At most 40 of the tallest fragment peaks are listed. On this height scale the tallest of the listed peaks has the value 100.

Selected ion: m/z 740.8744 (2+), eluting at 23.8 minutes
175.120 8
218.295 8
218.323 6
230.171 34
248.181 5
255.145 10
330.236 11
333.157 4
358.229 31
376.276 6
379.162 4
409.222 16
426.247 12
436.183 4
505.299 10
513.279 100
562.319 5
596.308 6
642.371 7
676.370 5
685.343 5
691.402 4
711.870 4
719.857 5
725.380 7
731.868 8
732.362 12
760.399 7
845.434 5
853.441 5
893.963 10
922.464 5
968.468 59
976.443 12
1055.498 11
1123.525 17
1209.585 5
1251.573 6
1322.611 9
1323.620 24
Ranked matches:
  (+229.16)-QFGYQDSPGPR 99%
Calculated monoisotopic mass: 1479.7309 Da
Error: +2.2 ppm
Matched intensity: 73%
Backbone bonds with an ion: 9 of 10
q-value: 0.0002
Precursor neutral mass: 1479.734 Da
Order not shown by the fragments: P8-G9
Annotation: 175.12 [y1], 230.17 [tag ion], 255.15 [y2-NH3], 330.24 [a1], 358.23 [b1], 409.22 [y4-NH3], 426.25 [y4], 505.30 [b2], 513.28 [y5], 562.32 [b3], 725.38 [b4], 731.87 [precursor-H2O²⁺], 732.36 [precursor-NH3²⁺], 853.44 [b5], 968.47 [b6], 976.44 [y9], 1055.50 [b7], 1123.53 [y10], 1209.59 [b9]

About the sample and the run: The sample comes from Rattus norvegicus. Sample details: material: adenohypophysis; multiplexed conditions: negative control and GnRH (gonadorelin) treated. Proteins were proteolysed with trypsin. Mass spectrometer Q Exactive HF, fragmentation HCD.